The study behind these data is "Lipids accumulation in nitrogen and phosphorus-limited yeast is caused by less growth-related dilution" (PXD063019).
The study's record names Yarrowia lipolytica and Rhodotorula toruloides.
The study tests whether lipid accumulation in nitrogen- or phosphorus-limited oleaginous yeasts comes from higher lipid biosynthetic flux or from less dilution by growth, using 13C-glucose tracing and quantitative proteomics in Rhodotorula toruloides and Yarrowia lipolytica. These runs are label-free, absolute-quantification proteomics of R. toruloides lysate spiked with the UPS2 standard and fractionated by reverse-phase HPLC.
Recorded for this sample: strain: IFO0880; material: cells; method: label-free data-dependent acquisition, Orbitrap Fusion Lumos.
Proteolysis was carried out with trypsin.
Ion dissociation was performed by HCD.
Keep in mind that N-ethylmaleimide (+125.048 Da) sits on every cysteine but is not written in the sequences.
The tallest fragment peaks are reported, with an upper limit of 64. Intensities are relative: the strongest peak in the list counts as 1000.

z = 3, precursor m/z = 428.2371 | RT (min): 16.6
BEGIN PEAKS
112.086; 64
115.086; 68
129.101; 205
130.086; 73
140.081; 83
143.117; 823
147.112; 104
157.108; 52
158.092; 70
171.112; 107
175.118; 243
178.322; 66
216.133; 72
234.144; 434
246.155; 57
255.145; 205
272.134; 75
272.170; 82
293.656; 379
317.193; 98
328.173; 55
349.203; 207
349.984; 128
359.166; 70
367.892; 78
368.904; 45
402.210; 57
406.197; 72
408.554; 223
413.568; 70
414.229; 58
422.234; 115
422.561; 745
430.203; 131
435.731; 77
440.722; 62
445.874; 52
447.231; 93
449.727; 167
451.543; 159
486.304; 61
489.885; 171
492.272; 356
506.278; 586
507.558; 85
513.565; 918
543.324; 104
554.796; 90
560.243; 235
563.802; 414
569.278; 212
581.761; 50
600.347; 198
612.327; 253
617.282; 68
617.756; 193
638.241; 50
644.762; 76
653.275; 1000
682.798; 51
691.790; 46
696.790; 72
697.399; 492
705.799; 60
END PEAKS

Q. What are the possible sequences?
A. RDSARPGGTLPR (prob. 99%)

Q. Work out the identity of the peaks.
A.
175.118	y_1
272.170	y_2
486.304	y_4
543.324	y_5
600.347	y_6
697.399	y_7
349.203	y_7^2
563.802	y_11^2
272.134	b_2
359.166	b_3
430.203	b_4
293.656	b_5^2
449.727	b_9^2
554.796	b_11^2
157.108	y_1-18
158.092	y_1-17
255.145	y_2-17
569.278	b_5-17
440.722	b_9-18^2
402.210	a_4
422.234	parent-18^3
422.561	parent-17^3
112.086	imm. R-17